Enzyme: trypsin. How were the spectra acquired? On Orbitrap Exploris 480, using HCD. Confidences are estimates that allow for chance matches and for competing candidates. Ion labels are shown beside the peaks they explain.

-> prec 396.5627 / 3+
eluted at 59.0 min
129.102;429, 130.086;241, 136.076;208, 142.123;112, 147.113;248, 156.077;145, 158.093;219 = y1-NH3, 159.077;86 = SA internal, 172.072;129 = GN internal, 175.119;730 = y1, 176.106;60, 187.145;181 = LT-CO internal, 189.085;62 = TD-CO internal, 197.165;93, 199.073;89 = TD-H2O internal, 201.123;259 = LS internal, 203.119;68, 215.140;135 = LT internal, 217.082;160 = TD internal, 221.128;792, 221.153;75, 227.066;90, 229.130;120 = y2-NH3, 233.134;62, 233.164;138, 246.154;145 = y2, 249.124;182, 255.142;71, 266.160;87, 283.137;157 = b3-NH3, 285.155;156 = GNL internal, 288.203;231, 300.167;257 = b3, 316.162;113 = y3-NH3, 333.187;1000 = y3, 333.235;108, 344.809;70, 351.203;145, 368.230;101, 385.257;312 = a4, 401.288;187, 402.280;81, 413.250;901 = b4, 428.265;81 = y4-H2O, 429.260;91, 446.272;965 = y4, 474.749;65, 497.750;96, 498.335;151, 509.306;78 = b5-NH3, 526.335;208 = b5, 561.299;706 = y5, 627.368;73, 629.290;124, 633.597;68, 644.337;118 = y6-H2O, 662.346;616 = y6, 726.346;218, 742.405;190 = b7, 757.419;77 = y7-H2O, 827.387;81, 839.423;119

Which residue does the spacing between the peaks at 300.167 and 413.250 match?
The peaks are 113.083 apart, matching leucine or isoleucine (L/I) with residue mass 113.084.

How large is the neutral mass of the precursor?
M = (m/z − 1.00728) × 3 = 1186.666 Da.

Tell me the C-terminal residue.
Arginine, symbol R.

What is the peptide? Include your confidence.
KGNLLTDLSAR 0.99

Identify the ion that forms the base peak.
The signal at m/z 333.187 corresponds to y3, namely the last 3 residues (SAR), charge 1+.

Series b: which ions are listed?
b3, b4, b5 and b7.